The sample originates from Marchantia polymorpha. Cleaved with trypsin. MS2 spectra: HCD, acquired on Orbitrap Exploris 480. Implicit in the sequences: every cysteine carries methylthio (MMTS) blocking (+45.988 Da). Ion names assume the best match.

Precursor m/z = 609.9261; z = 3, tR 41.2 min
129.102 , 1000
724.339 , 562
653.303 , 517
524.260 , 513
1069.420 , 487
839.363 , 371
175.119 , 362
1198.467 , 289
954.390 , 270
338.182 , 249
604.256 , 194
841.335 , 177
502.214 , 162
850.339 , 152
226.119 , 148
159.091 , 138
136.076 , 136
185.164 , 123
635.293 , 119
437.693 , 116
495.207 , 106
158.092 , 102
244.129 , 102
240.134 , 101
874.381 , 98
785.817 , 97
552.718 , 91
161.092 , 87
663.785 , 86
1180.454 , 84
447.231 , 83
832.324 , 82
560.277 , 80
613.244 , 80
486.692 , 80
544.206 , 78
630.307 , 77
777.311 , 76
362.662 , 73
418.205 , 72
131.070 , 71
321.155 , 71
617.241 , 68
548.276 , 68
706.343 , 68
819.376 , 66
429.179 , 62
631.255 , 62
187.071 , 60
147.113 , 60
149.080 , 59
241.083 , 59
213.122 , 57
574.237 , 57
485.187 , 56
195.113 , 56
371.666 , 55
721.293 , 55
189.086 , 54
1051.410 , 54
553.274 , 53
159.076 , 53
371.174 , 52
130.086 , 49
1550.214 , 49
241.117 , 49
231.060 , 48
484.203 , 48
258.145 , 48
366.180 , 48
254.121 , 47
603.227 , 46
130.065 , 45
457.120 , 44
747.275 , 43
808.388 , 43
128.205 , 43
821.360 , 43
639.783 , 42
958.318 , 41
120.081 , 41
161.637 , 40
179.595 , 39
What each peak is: 175.119 is y1 +R, 338.182 is y2 +Y, 524.260 is y3 +W, 653.303 is y4 +E, 724.339 is y5 +A, 839.363 is y6 +D, 954.390 is y7 +D, 1069.420 is y8 +D, 1198.467 is y9 +E, 663.785 is y10^2 +K, 721.293 is y11^2 +D, 785.817 is y12^2 +E, 850.339 is y13^2 +E, 258.145 is b2 +KE, 502.214 is b4 +ED, 630.307 is b5 +K, 874.381 is b7 +ED, 437.693 is b7^2, 495.207 is b8^2 +D, 552.718 is b9^2 +D, 158.092 is y1-NH3, 321.155 is y2-NH3, 254.121 is y3-NH3^2, 635.293 is y4-H2O, 821.360 is y6-H2O, 1051.410 is y8-H2O, 1180.454 is y9-H2O, 777.311 is y12-NH3^2, 841.335 is y13-H2O^2, 240.134 is b2-H2O, 241.117 is b2-NH3, 484.203 is b4-H2O, 485.187 is b4-NH3, 371.174 is b6-H2O^2, 371.666 is b6-NH3^2, 429.179 is b7-NH3^2, 486.692 is b8-NH3^2, 544.206 is b9-NH3^2, 604.256 is p-NH3^3, 159.076 is int. DA-CO, 187.071 is int. DA, 231.060 is int. DD, 244.129 is int. DK, 136.076 is imm Y, 159.091 is imm W
Top hit: KEEDKEDDDAEWYR
Probability: 0.99
Alternatives: none
Mods: none; Calculated mass: 1826.7595 Da; Precursor error: -1.7 ppm; Explained intensity: 67%; Bond coverage: 13 of 13; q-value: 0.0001; Precursor neutral mass: 1826.756 Da; Residues the ladder does not order: none